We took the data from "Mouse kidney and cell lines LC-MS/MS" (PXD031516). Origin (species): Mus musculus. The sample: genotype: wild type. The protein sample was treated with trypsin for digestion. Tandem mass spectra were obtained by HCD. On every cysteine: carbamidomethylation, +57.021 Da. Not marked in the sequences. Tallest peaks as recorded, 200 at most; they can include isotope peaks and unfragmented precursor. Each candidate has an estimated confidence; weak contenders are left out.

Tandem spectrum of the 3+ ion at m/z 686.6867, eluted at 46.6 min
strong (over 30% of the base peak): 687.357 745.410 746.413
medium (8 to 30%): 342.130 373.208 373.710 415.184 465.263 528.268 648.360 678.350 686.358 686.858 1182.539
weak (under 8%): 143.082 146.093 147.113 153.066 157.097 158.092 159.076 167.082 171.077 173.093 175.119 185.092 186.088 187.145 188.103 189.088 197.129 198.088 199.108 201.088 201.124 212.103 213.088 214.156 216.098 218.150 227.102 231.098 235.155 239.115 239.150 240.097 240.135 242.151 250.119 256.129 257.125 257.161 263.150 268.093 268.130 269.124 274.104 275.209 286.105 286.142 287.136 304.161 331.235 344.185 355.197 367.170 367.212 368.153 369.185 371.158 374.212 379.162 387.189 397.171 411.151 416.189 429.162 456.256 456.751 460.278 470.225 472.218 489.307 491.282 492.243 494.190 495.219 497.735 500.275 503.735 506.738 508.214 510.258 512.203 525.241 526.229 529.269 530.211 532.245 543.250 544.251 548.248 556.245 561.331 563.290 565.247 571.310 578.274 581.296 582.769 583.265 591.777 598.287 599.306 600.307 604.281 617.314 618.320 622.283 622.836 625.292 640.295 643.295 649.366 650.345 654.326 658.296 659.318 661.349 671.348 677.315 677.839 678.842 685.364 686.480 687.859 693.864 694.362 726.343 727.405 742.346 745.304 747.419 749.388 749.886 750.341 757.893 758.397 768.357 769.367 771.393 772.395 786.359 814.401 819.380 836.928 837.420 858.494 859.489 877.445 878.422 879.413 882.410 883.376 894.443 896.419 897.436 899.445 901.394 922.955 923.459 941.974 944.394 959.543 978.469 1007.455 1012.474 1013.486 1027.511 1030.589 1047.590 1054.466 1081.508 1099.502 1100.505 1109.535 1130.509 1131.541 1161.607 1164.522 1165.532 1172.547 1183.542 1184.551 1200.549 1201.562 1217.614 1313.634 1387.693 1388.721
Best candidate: ASQQQKPEDSTIPSTELAK
How sure: high
PTMs: none
Monoisotopic mass: 2057.0277 Da
Precursor mass error: +5.1 ppm
Intensity explained: 55%
Bonds covered: 15 of 18
Species: Mus musculus
Neutral mass: 2057.038 Da
Peptide ends: one end was not made by the enzyme
Peak assignments:
y1 147.113
internal-PS-CO 157.097
b2 159.076
internal-PS-H2O 167.082
internal-ST-H2O 171.077
internal-PS 185.092
internal-SQ-CO 188.103
internal-ST 189.088
internal-SQ-H2O 198.088
internal-PE-CO 199.108
y2-NH3 201.124
internal-TE-H2O 213.088
internal-SQ 216.098
y2 218.150
internal-PE 227.102
internal-TE 231.098
internal-QQ 257.125
internal-QK 257.161
internal-PST-H2O 268.130
b3-H2O 269.124
internal-PST 286.142
b3 287.136
y3 331.235
internal-PED 342.130
internal-KPE 355.197
y7++ 373.208
y7++ isotope 373.710
y7++ 2nd isotope 374.212
internal-PSTE 415.184
internal-PSTE isotope 416.189
internal-PEDS 429.162
y4 460.278
internal-KPED 470.225
internal-SQQQ 472.218
b9-H2O++ 497.735
b9++ 506.738
b5-H2O 525.241
b5-NH3 526.229
internal-PSTEL 528.268
internal-PSTEL isotope 529.269
internal-PEDST 530.211
b5 543.250
b5 isotope 544.251
y5 561.331
y11++ 581.296
b11-H2O++ 591.777
internal-PSTELA 599.306
internal-PSTELA isotope 600.307
internal-PEDSTI 643.295
y6 648.360
y6 isotope 649.366
b6-NH3 654.326
b6 671.348
y7-H2O 727.405
y7 745.410
y7 isotope 746.413
y7 2nd isotope 747.419
y14-H2O++ 749.388
y14-H2O++ isotope 749.886
y14++ 758.397
y8 858.494
y16-H2O++ 877.445
b8 897.436
y17-NH3++ 941.974
y9 959.543
b9 1012.474
b9 isotope 1013.486
b10 1099.502
b10 isotope 1100.505
y11 1161.607
a11 1172.547
b11-H2O 1182.539
b11-H2O isotope 1183.542
b11-H2O 2nd isotope 1184.551
b11 1200.549
b11 isotope 1201.562
b12 1313.634
y13 1387.693